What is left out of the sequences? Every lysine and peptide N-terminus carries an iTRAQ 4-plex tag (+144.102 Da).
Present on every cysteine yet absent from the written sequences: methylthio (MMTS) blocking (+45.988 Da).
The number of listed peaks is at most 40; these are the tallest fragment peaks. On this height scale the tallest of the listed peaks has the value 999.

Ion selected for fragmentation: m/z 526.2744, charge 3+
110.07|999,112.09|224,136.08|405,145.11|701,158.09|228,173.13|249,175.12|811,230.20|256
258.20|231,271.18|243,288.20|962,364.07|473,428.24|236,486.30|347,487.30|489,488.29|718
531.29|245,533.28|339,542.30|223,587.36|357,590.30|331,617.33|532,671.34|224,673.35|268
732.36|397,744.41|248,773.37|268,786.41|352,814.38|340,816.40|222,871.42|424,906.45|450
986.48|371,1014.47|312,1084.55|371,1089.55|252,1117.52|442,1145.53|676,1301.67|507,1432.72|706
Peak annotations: 158.09: y1-17 | 175.12: y1 | 271.18: y2-17 | 288.20: y2 | 533.28: b4 | 590.30: b5 | 617.33: y5 | 732.36: y6 | 871.42: y7-17 | 1084.55: y10-17 | 1089.55: b9 | 1301.67: y12
Putative peptide: MSLGGVRDEAEIR, high, 99%
Elemental formula: C62[13C]3H113N20[15N]O22S
Theoretical neutral mass: 1575.8161 Da
Share of listed intensity explained: 33%
Cleavages seen: 8 of 12
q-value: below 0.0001
From protein: Lon protease (lon, A0A2W1KHP4)
Neutral mass: 1575.801 Da
Residues the ladder does not order: S2-G4, V6-R7, A10-E11

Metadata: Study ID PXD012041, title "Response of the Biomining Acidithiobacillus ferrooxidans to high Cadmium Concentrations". The sample comes from Acidithiobacillus ferrooxidans ATCC 53993. Experimental condition: strain: ATCC 53993; material: cells; itraq mix: control (114), adapted to 100 mM CdSO4 (115), 60 min shock in 75 mM CdSO4 (116). Protease for the digest: trypsin. Acquired on TripleTOF 5600.